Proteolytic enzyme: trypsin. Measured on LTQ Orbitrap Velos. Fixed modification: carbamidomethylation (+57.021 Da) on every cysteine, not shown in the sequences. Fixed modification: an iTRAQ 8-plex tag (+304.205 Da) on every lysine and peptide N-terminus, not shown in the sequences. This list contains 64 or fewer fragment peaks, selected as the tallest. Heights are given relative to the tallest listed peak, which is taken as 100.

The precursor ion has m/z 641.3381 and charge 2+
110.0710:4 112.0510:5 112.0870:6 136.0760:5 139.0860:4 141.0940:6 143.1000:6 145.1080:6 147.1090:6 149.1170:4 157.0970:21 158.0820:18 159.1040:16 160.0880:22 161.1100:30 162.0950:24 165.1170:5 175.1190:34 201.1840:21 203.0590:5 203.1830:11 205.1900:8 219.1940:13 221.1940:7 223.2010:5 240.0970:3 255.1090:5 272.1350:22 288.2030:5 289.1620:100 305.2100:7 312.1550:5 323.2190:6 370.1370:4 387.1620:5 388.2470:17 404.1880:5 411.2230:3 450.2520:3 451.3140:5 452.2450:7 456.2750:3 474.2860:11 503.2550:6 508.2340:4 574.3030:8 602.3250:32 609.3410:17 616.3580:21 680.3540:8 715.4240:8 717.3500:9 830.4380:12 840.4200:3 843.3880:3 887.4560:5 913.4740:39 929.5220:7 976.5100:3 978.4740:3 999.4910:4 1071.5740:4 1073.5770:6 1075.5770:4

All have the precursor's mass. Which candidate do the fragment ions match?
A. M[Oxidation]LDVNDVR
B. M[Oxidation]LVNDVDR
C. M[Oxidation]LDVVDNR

C, sequence M[Oxidation]LDVVDNR.

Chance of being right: 99%
Interpreted peaks: 175.1190 -> y1; 289.1620 -> y2; 404.1880 -> y3; 503.2550 -> y4; 602.3250 -> y5; 717.3500 -> y6; 830.4380 -> y7; 452.2450 -> b1; 680.3540 -> b3; 272.1350 -> y2-17; 387.1620 -> y3-17; 616.3580 -> b3-64; 715.4240 -> b4-64; 929.5220 -> b6-64; 609.3410 -> parent-64(2+); 112.0870 -> immonium R-17; 305.2100 -> tag ion